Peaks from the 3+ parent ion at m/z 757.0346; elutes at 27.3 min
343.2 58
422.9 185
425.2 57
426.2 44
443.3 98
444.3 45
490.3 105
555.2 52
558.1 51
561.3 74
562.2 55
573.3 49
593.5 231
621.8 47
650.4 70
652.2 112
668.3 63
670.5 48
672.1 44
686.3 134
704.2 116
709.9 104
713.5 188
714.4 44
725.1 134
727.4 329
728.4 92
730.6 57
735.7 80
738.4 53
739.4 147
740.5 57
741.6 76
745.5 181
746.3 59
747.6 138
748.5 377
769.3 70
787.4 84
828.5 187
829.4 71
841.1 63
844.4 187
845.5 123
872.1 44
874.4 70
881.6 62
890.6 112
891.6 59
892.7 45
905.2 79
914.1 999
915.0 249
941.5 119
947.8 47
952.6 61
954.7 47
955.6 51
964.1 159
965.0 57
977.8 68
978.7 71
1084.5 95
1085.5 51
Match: AAATQPEAKDTPDEPWAFPAR [0.90]
PTMs: none; Elemental formula: C101H149N27O33; Monoisotopic mass: 2268.0811 Da; Precursor error: +0.4 ppm; Backbone bonds with an ion: 8 of 20; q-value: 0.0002; Protein: Staphylococcal nuclease domain-containing protein (SND1, F6PZ47); Protein positions: 63-83; Residues the ladder does not order: T4-Q5, P6-T11, P12-E14, P15-W16, P19-R21
Marked peaks: [(343.2, "y3"), (422.9, "y7++"), (425.2, "b5-H2O"), (443.3, "b5"), (490.3, "y4"), (561.3, "y5"), (593.5, "y10++"), (652.2, "b7-NH3 or y17+++"), (686.3, "y18+++"), (709.9, "y19+++"), (713.5, "b14++"), (727.4, "y20-H2O+++"), (844.4, "y7"), (845.5, "y7 13C"), (890.6, "b17++"), (914.1, "y16++"), (964.1, "b18++"), (1084.5, "b11"), (1085.5, "b11 13C")]

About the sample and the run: Sample: Equus caballus. Enzyme used for proteolysis: trypsin. The measurements were made on Orbitrap Fusion. Fragment m/z values are accurate only to about 0.5.